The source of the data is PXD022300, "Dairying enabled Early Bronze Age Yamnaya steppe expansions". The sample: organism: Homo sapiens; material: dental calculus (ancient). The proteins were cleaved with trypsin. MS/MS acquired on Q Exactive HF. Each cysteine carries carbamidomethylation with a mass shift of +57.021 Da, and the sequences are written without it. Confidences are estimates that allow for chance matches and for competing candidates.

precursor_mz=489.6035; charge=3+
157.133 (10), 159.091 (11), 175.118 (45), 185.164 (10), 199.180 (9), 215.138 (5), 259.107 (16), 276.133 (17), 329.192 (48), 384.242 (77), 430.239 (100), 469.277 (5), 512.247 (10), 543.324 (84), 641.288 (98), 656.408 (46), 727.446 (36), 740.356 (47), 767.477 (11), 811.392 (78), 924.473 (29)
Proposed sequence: REPEEVALLTGPR
Probability: 99%
Close rivals: none
Modified residues: none; Calculated mass: 1465.7889 Da; Precursor mass error: -0.2 ppm; Precursor neutral mass: 1465.789 Da; Termini: one end was not made by the enzyme; Residues the ladder does not order: R1-E4, G11-P12
Explained peaks: {"y1": 175.118, "y3": 329.192, "y4": 430.239, "y5": 543.324, "y6": 656.408, "y7": 727.446, "b4": 512.247, "b5": 641.288, "b6": 740.356, "b7": 811.392, "b8": 924.473, "y9-H2O++": 469.277, "internal-LT": 215.138}